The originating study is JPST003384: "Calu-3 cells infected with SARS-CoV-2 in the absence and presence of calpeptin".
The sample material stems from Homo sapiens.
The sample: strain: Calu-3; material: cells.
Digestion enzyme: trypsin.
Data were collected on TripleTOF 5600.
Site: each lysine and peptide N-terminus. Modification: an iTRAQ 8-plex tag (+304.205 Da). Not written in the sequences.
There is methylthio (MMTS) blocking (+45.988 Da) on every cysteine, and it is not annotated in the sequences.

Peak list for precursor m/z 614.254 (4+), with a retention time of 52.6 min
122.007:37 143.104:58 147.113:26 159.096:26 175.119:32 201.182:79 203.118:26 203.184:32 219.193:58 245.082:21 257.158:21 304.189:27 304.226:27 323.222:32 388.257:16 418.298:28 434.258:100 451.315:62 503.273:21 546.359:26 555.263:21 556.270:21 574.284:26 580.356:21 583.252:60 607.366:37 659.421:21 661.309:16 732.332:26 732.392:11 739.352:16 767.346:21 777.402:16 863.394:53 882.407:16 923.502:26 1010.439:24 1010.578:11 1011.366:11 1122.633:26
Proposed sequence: ECPSDECGAGVFMASHFDR (confident)
Chemical formula: C94[13C]7H152N27[15N]O33S5
Calculated mass: 2452.9885 Da
Bonds covered: 10 of 18
Protein's organism: Homo sapiens
Measured neutral mass: 2452.987 Da
Order taken from the database: P3-S4, D5-G10, H16-D18
Fragment annotation: y1 = 175.119, y4 = 574.284, y5 = 661.309, y6 = 732.332, y7 = 863.394, y8 = 1010.439, y9++ = 555.263, b1 = 434.258, b2 = 583.252, b4 = 767.346, y4-H2O = 556.270